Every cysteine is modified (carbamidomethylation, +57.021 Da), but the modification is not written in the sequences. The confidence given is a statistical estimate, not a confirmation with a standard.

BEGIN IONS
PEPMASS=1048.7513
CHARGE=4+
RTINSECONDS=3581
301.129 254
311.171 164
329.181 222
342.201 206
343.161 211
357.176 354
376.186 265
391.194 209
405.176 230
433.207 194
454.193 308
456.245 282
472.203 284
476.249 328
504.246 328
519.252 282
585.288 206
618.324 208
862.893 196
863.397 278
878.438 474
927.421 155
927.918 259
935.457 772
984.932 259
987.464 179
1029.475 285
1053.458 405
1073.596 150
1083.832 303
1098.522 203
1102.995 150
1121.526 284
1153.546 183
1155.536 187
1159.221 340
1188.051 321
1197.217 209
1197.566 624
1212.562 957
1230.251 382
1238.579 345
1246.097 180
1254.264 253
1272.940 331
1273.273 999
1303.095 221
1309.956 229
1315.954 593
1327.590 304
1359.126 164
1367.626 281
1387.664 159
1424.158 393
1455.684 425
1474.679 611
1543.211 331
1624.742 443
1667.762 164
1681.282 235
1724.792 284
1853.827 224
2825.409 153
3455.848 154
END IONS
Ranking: {"FVEGAVDIIYHTLEETGLVHDEGPDKDGGYGPYVQSER": "confident"}
Mods: none
Precursor mass error: +1.2 ppm
Matched intensity: 73%
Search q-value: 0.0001
From protein: Glutamate--tRNA ligase (gltX, C7GBY0)
Residues: 75-112
Organism: Roseburia intestinalis
Measured neutral mass: 4190.976 Da
Order taken from the database: F1-V2, D7-I8, G17-L18, P24-D25, P32-Y33, S36-R38
Peak assignments:
| m/z | ion |
|---|---|
| 301.129 | internal-YH |
| 342.201 | internal-DII |
| 343.161 | internal-GAVD |
| 357.176 | internal-VEGA |
| 376.186 | b3 |
| 391.194 | y3 |
| 433.207 | b4 |
| 476.249 | a5 |
| 504.246 | b5 |
| 519.252 | y4 |
| 618.324 | y5 |
| 862.893 | y16++ |
| 863.397 | y16++ M+1 |
| 878.438 | y7 |
| 927.421 | y17++ |
| 927.918 | y17++ M+1 |
| 935.457 | y8 |
| 984.932 | y18++ |
| 1053.458 | y19++ |
| 1098.522 | y9 |
| 1102.995 | y20++ |
| 1155.536 | y10 |
| 1188.051 | y22++ |
| 1197.217 | y32+++ |
| 1212.562 | y11 |
| 1230.251 | y33+++ |
| 1238.579 | y23++ |
| 1272.940 | y35+++ |
| 1273.273 | y35+++ M+1 |
| 1303.095 | y24++ |
| 1315.954 | y36+++ |
| 1327.590 | y12 |
| 1367.626 | y25++ |
| 1424.158 | y26++ |
| 1455.684 | y13 |
| 1474.679 | y27++ |
| 1543.211 | y28++ |
| 1624.742 | y29++ |
| 1667.762 | y15 |
| 1681.282 | y30++ |
| 1724.792 | y16 |
| 1853.827 | y17 |

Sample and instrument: Sample source (organism): Roseburia intestinalis L1-82. Recorded for this sample: strain: L1-82; genome: PRJNA30005; medium: YCFA with 0.5% glucose; time: mid-exponential phase. Cleavage enzyme: trypsin. Fragmentation by HCD; spectra measured on Q Exactive.